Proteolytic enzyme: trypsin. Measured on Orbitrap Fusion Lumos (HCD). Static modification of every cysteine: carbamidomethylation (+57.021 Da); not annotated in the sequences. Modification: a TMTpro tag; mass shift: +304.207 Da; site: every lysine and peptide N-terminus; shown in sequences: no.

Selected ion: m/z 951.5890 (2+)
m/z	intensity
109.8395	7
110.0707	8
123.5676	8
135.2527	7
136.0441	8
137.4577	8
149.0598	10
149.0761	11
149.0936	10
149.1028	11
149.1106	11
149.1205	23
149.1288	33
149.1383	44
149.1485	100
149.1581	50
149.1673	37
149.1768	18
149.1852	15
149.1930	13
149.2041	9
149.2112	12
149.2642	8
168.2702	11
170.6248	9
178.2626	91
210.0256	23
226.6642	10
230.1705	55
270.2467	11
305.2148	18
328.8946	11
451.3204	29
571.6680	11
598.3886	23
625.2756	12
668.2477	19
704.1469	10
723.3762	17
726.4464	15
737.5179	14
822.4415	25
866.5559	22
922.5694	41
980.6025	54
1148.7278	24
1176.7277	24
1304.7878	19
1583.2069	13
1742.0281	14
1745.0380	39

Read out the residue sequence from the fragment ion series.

Precursor m/z 951.5890, charge 2+, neutral mass 1901.163 Da.

We read the y series from the C-terminus, starting from water plus a proton (19.018):
y1 451.3204: +432.3026 = K(+304.21)
y2 598.3886: +147.0682 = F
y3 726.4464: +128.0578 = Q
y5 922.5694: +196.1230 = perhaps P + V (order unknown)
Remaining mass between the last y ion and MH+: 979.60 = residues not identified by this step

From the N-terminus, the b series, with one proton (1.007) as its origin:
b1 737.5179: +736.5106 = K(+304.21) with the terminal +304.21
b2 866.5559: +129.0380 = E
b3 980.6025: +114.0466 = N
b5 1176.7277: +196.1252 = perhaps P + V (order unknown)
b6 1304.7878: +128.0601 = Q
MH+ minus water minus the last b ion: 579.37 = perhaps F + K(+304.21) (order unknown)

These singly charged ions give only part of the sequence: KEN(196.1252 Da)QFK.

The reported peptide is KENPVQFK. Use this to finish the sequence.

PV weighs 196.121, for the gap of 196.1252.
Whole peptide: calculated 1901.156 Da, measured 1901.163.

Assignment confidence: 99%
Peak identities: 305.2148 (whole tag); 451.3204 (y1); 598.3886 (y2); 726.4464 (y3); 737.5179 (b1); 866.5559 (b2); 922.5694 (y5); 980.6025 (b3); 1148.7278 (a5); 1176.7277 (b5); 1304.7878 (b6)